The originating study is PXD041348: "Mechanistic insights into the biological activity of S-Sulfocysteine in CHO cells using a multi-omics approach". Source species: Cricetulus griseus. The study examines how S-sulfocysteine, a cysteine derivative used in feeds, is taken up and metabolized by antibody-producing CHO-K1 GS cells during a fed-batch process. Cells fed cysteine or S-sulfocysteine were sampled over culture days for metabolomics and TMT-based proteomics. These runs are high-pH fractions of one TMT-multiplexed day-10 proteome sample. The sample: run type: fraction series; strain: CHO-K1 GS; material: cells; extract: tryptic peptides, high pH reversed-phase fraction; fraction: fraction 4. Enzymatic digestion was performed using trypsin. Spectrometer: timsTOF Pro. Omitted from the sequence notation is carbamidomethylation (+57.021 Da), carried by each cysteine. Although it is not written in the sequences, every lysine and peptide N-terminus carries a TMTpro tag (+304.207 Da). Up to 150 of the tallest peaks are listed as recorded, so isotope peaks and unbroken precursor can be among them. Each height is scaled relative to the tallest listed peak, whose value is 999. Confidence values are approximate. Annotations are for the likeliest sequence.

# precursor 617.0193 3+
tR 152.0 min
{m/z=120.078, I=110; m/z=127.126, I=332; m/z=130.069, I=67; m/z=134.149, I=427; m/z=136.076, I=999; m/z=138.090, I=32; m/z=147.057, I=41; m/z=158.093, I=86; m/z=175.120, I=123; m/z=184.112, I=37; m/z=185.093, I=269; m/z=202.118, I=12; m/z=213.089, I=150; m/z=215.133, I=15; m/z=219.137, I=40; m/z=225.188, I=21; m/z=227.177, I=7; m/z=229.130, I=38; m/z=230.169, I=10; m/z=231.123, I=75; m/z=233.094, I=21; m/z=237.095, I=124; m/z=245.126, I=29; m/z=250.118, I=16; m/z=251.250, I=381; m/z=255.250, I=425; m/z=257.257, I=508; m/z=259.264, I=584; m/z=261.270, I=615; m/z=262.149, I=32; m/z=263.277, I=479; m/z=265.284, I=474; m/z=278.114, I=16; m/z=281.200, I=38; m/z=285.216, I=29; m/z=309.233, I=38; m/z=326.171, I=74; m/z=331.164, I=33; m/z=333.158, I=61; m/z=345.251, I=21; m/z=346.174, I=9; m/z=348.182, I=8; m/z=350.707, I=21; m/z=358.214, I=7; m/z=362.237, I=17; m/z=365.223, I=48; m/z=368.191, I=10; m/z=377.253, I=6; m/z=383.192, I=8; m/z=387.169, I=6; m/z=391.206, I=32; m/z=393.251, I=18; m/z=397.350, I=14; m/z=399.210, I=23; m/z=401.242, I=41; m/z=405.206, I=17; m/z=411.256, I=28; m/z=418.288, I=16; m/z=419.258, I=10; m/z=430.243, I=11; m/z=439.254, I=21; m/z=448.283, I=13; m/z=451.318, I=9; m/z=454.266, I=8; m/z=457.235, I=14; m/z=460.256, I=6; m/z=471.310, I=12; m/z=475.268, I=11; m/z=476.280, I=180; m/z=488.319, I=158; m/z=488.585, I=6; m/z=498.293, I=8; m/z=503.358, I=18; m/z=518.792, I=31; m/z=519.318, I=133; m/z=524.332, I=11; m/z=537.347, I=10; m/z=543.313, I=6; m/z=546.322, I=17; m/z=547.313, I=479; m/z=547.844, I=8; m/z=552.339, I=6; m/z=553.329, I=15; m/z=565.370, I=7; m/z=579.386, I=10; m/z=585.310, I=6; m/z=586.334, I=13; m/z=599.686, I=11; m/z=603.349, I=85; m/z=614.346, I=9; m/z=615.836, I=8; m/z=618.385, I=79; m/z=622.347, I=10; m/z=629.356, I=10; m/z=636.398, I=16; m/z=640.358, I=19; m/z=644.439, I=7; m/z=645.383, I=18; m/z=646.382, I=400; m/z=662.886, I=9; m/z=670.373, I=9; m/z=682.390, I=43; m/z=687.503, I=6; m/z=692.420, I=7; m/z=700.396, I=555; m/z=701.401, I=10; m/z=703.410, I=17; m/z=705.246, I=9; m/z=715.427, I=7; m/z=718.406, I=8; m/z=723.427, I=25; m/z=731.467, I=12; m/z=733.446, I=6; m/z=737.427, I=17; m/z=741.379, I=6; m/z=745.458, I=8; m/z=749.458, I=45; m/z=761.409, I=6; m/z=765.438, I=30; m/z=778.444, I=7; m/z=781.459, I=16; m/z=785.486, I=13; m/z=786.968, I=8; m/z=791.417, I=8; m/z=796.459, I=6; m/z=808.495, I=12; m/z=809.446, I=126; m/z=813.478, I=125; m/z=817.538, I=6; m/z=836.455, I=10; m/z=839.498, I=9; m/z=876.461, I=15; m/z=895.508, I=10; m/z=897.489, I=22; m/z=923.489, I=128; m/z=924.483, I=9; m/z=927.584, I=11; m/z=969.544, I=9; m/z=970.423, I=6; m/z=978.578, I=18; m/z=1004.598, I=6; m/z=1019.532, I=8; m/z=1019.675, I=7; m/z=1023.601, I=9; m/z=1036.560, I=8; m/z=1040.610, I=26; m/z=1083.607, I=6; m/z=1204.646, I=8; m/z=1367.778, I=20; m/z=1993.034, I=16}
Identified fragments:
175.120  y1
262.149  y2
488.319  y4
603.349  y5
700.396  y6
350.707  y6(2+)
813.478  y7
1040.610  y9
362.237  b1
476.280  b2
547.313  b3
646.382  b4
809.446  b5
923.489  b6
1036.560  b7
158.093  y1-NH3
245.126  y2-NH3
358.214  y3-NH3
682.390  y6-H2O
796.459  y7-NH3
1023.601  y9-NH3
629.356  b4-NH3
1019.532  b7-NH3
448.283  a2
519.318  a3
618.385  a4
185.093  internal PD-CO
213.089  internal PD
227.177  internal LL
250.118  internal YN-CO
278.114  internal YN
326.171  internal LPD
439.254  internal LLPD
136.076  immonium Y
127.126  reporter
134.149  reporter
701.401  y6+i
Best hit: GNAVYNLLPDIISR [0.99]
Modified residues: only the fixed ones; Formula: C77[13C]7H138N20[15N]2O24; Monoisotopic mass: 1848.0430 Da; Error: -3.7 ppm; Cleavages seen: 12 of 13; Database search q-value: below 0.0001; Source protein: Condensin complex subunit 1 (Ncapd2, A0A9J7GFE8); Location: 1150-1163; Stretches of unproven order: none